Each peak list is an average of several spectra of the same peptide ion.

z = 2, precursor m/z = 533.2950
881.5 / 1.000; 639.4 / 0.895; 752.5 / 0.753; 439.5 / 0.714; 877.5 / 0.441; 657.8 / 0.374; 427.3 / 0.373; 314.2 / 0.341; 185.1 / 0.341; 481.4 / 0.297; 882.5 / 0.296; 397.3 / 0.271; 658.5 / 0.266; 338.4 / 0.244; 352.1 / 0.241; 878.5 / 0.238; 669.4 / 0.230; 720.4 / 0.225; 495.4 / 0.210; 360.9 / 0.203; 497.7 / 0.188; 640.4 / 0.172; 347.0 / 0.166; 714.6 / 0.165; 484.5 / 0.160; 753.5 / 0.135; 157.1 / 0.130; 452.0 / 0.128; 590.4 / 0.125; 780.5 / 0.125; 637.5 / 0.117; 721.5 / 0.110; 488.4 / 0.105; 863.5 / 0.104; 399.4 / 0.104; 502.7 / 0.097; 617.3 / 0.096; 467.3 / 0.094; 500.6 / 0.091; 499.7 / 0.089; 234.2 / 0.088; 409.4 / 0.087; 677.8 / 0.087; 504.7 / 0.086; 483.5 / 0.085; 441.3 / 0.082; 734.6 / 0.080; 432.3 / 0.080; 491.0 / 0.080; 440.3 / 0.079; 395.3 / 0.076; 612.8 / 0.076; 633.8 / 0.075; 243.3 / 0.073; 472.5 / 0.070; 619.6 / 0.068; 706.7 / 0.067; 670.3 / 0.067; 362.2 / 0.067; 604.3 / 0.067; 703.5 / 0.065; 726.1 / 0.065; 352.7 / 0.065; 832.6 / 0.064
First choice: ALEILEYSK [0.99]
Calculated mass: 1064.5754 Da | Matched intensity: 44% | Bonds covered: 5 of 8 | Order not shown by the fragments: A1-L2, L5-E6, S8-K9
Peak labels:
| m/z | ion |
|---|---|
| 157.1 | a2 |
| 185.1 | b2 |
| 234.2 | y2 |
| 314.2 | b3 |
| 397.3 | y3 |
| 427.3 | b4 |
| 432.3 | y7-18^2+ |
| 441.3 | y7^2+ |
| 639.4 | y5 |
| 640.4 | y5 isotope |
| 669.4 | b6 |
| 670.3 | b6 isotope |
| 752.5 | y6 |
| 753.5 | y6 isotope |
| 832.6 | b7 |
| 863.5 | y7-18 |
| 881.5 | y7 |
| 882.5 | y7 isotope |

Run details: The sample under study is from Plasmodium falciparum. Method used for fragmentation: CID. Fragment m/z values are accurate only to about 0.5.